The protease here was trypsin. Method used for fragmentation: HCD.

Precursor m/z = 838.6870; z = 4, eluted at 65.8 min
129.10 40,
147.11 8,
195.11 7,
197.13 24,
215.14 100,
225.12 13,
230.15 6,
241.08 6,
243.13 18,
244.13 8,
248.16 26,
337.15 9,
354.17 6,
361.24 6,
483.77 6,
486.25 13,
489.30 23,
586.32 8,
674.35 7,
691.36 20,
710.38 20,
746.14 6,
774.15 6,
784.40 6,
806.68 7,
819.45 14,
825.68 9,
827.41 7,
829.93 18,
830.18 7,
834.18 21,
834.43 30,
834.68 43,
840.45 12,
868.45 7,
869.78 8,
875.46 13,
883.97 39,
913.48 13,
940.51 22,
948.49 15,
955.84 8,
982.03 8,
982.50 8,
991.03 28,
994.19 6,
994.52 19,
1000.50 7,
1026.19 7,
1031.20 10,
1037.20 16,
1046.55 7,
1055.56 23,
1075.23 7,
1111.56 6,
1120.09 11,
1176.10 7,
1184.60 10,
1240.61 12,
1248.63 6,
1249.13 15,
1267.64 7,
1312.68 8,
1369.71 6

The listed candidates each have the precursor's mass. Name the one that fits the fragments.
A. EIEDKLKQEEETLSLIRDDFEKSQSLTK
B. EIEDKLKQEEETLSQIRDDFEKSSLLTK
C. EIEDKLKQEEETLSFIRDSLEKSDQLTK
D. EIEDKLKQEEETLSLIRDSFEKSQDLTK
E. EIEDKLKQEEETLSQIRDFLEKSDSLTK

Candidate C: EIEDKLKQEEETLSFIRDSLEKSDQLTK. Series b and y, matched ions: 17 for A, 17 for B, 22 for C, 20 for D and 17 for E.

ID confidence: 0.99
Assigned peaks:
| m/z | ion |
|---|---|
| 129.10 | y1-18 |
| 147.11 | y1 |
| 215.14 | a2 |
| 225.12 | b2-18 |
| 230.15 | y2-18 |
| 243.13 | b2 |
| 244.13 | internal-DK |
| 248.16 | y2 |
| 354.17 | b3-18 |
| 361.24 | y3 |
| 483.77 | b8-18^2+ |
| 486.25 | internal-IEDK |
| 489.30 | y4 |
| 586.32 | y5-18 |
| 691.36 | y6 |
| 710.38 | y12^2+ |
| 784.40 | b13-18^2+ |
| 819.45 | y7 |
| 834.18 | parent-18^4+ |
| 834.43 | parent-17^4+ |
| 834.68 | parent-17^4+ iso1 |
| 840.45 | y14^2+ |
| 875.46 | y22^3+ |
| 883.97 | y15^2+ |
| 940.51 | y16^2+ |
| 948.49 | y8 |
| 955.84 | y24^3+ |
| 982.03 | y17-18^2+ |
| 991.03 | y17^2+ |
| 994.19 | y25^3+ |
| 994.52 | y25^3+ iso1 |
| 1037.20 | y26^3+ |
| 1046.55 | y18-18^2+ |
| 1055.56 | y18^2+ |
| 1111.56 | y19-17^2+ |
| 1120.09 | y19^2+ |
| 1176.10 | y20-17^2+ |
| 1184.60 | y20^2+ |
| 1248.63 | y21^2+ |
| 1249.13 | y21^2+ iso1 |
| 1312.68 | y22^2+ |